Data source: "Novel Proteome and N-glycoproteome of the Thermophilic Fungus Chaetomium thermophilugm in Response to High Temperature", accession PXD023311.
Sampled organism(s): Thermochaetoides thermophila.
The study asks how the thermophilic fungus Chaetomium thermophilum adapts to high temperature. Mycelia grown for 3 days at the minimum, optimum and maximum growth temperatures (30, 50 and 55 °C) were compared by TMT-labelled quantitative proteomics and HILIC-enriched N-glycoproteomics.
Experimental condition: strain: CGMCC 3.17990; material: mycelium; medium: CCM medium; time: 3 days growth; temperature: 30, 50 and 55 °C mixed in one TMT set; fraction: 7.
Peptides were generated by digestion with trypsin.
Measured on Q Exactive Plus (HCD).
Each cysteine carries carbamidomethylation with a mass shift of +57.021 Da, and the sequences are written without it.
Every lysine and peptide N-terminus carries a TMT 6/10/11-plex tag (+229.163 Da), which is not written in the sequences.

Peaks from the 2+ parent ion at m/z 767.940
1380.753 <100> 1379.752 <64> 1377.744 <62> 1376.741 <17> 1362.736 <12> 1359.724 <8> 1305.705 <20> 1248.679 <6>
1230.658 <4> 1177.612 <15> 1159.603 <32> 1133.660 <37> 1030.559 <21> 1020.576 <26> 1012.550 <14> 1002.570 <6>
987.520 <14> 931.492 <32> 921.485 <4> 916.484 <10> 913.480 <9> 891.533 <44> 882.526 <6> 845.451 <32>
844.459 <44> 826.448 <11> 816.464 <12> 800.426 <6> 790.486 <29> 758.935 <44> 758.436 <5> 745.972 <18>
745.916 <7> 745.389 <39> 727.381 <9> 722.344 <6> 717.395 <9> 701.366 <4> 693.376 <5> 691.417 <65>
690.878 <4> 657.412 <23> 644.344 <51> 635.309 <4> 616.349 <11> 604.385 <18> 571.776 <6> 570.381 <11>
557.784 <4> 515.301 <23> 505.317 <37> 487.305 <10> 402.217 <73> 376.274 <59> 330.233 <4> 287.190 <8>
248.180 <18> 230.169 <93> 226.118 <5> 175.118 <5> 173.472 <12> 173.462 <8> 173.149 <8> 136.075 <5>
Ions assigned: y1 at 376.274 | y2 at 505.317 | y3 at 604.385 | y4 at 691.417 | y5 at 790.486 | y6 at 891.533 | y7 at 1020.576 | y8 at 1133.660 | y9 at 1248.679 | b1 at 287.190 | b2 at 402.217 | b3 at 515.301 | b4 at 644.344 | b5 at 745.389 | b6 at 844.459 | b7 at 931.492 | b8 at 1030.559 | b9 at 1159.603 | y7-H2O at 1002.570 | b5-H2O at 727.381 | b6-H2O at 826.448 | b7-H2O at 913.480 | b8-H2O at 1012.550 | a3 at 487.305 | a4 at 616.349 | a5 at 717.395 | a6 at 816.464 | prec-H2O 2+ at 758.935 | tag ion at 230.169
Possible identities:
1. GDLETVSVEK, probability 99%
Matched intensity: 62%
Organism: Chaetomium thermophilum
Neutral mass: 1533.865 Da